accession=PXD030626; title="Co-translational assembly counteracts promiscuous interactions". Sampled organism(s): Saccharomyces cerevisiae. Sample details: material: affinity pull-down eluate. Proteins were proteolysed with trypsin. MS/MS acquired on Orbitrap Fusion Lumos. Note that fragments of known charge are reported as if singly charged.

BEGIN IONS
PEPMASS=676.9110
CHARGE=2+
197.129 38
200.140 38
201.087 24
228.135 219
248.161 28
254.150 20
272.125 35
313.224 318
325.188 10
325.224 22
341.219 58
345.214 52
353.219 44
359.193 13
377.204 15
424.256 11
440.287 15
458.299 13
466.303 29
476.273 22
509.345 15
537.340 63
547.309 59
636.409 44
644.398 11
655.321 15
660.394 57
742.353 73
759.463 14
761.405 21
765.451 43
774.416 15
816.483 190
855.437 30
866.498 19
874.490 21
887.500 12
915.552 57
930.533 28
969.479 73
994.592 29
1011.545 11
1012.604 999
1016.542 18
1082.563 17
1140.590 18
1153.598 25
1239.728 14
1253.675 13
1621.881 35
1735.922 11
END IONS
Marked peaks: {"197.129": "internal PV", "200.140": "a3", "228.135": "b3", "248.161": "y2", "254.150": "internal PVG", "313.224": "a4", "325.188": "internal GGIP", "341.219": "b4", "353.219": "internal PVGV", "359.193": "y3-H2O", "377.204": "y3", "466.303": "internal PVGVI", "476.273": "y4", "509.345": "a6", "537.340": "b6", "547.309": "y5", "660.394": "y6", "759.463": "y7", "816.483": "y8", "915.552": "y9", "994.592": "y10-H2O", "1012.604": "y10", "1239.728": "y13"}
Top hit: LGGIPVGVIAVETK - 99%
Modified residues: none | Elemental formula: C62H109N15O18 | Mass error: -0.0 ppm | Intensity explained: 76% | Cleavages seen: 11 of 13 | Protein match: Acetyl-CoA carboxylase, mitochondrial (HFA1, P32874) | Position in protein: 1930-1943 | Precursor neutral mass: 1351.807 Da